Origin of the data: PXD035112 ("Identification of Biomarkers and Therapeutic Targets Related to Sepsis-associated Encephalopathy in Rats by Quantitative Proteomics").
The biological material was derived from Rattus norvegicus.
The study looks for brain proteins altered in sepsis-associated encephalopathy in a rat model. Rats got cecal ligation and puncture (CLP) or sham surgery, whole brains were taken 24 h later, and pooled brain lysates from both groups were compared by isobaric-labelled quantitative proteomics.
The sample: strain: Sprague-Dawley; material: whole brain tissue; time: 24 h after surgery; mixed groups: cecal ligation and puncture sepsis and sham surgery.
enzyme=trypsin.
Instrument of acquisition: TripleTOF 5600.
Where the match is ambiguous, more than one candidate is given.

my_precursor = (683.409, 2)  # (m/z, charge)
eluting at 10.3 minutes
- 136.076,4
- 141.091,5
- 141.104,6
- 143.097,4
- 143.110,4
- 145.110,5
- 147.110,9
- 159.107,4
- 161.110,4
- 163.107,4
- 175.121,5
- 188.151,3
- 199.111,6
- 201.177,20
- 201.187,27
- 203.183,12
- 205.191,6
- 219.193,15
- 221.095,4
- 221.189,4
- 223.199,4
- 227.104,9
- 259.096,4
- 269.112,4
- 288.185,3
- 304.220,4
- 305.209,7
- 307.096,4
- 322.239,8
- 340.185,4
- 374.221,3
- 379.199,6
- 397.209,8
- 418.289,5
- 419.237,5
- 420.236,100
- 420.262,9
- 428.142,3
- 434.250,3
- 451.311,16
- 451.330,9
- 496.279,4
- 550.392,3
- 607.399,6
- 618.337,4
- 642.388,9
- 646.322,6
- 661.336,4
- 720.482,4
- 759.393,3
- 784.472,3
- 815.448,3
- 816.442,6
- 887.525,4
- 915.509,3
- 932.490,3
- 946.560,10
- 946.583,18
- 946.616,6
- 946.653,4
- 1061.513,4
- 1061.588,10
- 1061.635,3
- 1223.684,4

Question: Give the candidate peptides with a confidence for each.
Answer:
* (+304.21)-DPELGVK(+304.21)	0.99

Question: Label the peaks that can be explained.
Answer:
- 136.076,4 unknown
- 141.091,5 unknown
- 141.104,6 unknown
- 143.097,4 unknown
- 143.110,4 unknown
- 145.110,5 unknown
- 147.110,9 unknown
- 159.107,4 unknown
- 161.110,4 unknown
- 163.107,4 unknown
- 175.121,5 unknown
- 188.151,3 unknown
- 199.111,6 unknown
- 201.177,20 unknown
- 201.187,27 unknown
- 203.183,12 unknown
- 205.191,6 unknown
- 219.193,15 unknown
- 221.095,4 unknown
- 221.189,4 unknown
- 223.199,4 unknown
- 227.104,9 unknown
- 259.096,4 unknown
- 269.112,4 unknown
- 288.185,3 unknown
- 304.220,4 unknown
- 305.209,7 whole tag
- 307.096,4 unknown
- 322.239,8 unknown
- 340.185,4 int(PEL)
- 374.221,3 unknown
- 379.199,6 unknown
- 397.209,8 unknown
- 418.289,5 unknown
- 419.237,5 unknown
- 420.236,100 b1
- 420.262,9 unknown
- 428.142,3 unknown
- 434.250,3 unknown
- 451.311,16 y1
- 451.330,9 unknown
- 496.279,4 unknown
- 550.392,3 y2
- 607.399,6 y3
- 618.337,4 a3
- 642.388,9 unknown
- 646.322,6 b3
- 661.336,4 unknown
- 720.482,4 y4
- 759.393,3 unknown
- 784.472,3 unknown
- 815.448,3 unknown
- 816.442,6 b5
- 887.525,4 unknown
- 915.509,3 b6
- 932.490,3 unknown
- 946.560,10 unknown
- 946.583,18 y6
- 946.616,6 unknown
- 946.653,4 unknown
- 1061.513,4 unknown
- 1061.588,10 unknown
- 1061.635,3 unknown
- 1223.684,4 unknown

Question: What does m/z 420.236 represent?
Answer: m/z 420.236 is labelled b1, which refers to the first residue (D), charge 1+.